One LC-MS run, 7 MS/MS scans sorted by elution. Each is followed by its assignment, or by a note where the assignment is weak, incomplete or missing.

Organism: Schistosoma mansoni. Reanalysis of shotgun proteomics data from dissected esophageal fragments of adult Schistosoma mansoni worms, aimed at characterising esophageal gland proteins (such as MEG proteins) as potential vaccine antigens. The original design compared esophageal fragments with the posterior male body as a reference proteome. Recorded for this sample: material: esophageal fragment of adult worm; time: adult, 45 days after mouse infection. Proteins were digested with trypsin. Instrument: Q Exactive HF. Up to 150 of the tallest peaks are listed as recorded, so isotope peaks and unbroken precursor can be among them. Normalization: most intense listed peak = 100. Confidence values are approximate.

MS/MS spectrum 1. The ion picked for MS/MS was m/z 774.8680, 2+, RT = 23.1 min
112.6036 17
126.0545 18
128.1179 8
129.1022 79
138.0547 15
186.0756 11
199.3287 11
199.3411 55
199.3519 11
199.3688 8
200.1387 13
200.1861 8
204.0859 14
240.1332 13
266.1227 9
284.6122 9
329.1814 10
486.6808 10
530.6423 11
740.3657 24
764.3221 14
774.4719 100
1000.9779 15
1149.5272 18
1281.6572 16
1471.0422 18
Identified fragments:
* 129.1022 = y1-H2O+
* 1149.5272 = y10+
* 200.1387 = b2+
* 329.1814 = b3+
Ranking:
#1 AKEAGSDNMQELQK, 60%
#2 another sequence or form, 40%

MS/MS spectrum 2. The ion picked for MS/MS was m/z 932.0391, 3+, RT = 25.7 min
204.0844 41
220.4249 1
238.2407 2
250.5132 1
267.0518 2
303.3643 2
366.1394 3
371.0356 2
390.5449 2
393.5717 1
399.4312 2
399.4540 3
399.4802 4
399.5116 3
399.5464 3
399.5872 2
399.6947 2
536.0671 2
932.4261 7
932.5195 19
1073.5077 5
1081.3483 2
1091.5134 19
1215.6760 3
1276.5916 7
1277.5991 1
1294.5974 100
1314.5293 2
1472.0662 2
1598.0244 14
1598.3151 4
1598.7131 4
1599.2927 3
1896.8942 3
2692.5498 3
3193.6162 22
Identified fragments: nothing assigned
Ranking: no peptide assigned

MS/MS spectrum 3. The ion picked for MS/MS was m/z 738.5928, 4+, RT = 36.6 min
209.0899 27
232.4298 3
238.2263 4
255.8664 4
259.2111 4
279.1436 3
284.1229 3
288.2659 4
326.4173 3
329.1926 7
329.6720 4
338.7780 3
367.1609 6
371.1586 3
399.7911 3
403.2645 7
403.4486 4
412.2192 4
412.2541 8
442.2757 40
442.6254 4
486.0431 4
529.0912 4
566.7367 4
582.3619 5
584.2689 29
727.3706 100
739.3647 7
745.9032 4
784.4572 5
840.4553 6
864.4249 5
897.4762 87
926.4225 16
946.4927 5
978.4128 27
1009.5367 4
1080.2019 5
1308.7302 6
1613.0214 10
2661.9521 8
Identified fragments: nothing assigned
Ranking: unknown

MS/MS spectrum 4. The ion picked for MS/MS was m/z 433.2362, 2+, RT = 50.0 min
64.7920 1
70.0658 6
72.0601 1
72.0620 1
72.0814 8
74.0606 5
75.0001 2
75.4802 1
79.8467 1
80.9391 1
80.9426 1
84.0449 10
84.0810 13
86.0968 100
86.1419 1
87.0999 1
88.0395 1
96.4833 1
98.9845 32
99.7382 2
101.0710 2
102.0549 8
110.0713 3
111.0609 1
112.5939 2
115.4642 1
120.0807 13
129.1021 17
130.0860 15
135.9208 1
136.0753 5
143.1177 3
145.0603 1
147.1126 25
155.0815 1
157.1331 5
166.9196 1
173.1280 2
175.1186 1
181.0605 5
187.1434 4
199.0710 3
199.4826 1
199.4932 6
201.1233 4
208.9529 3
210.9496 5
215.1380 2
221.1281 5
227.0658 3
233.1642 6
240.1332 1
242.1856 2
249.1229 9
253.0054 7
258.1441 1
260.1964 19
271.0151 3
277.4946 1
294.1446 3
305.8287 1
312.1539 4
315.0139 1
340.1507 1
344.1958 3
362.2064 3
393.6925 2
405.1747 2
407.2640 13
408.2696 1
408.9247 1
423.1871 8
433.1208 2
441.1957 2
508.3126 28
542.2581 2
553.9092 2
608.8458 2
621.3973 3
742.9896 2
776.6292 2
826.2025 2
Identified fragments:
* 86.0968 = immonium L/I
* 508.3126 = y4+
* 147.1126 = y1+
* 260.1964 = y2+
* 129.1021 = y1-H2O+
* 130.0860 = y1-NH3+
* 120.0807 = immonium F
* 84.0810 = immonium K-NH3
* 407.2640 = y3+
* 84.0449 = immonium E-H2O
* 249.1229 = int(TF)
* 102.0549 = a1+
* 74.0606 = immonium T
* 221.1281 = int(TF-CO)
* 187.1434 = int(LT-CO)
* 227.0658 = b2-H2O+
* 344.1958 = int(LTF-H2O)
* 362.2064 = int(LTF)
* 621.3973 = y5+
* 215.1380 = int(LT)
* 242.1856 = y2-H2O+
* 441.1957 = b4-H2O+
* 340.1507 = b3-H2O+
* 88.0395 = immonium D
* 408.2696 = y3+ iso1
* 87.0999 = immonium L/I iso1
Ranking:
#1 EDLTFLK, 90%
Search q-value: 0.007

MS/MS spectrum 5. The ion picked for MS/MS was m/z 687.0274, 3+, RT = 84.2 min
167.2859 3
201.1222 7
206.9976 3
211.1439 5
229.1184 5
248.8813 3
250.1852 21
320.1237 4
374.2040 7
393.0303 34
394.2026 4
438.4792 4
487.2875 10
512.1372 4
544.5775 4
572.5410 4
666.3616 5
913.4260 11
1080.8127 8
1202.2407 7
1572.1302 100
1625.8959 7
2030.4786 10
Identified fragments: nothing assigned
Ranking: unidentified

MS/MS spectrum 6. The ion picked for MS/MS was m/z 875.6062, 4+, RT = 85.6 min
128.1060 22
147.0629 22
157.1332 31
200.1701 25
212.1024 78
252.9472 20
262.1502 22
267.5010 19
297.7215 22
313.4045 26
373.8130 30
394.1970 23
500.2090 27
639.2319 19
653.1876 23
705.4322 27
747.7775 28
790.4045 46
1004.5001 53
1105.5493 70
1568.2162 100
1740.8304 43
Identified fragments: nothing assigned
Ranking: unknown

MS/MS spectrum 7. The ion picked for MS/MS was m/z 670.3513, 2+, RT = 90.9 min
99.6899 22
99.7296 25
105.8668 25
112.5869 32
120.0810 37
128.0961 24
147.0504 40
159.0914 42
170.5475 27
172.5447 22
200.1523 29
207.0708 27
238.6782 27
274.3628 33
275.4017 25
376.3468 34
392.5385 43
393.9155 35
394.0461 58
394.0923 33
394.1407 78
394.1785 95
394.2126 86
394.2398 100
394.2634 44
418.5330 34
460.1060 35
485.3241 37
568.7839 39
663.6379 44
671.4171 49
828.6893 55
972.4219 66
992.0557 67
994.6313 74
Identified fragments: nothing assigned
Ranking: unassigned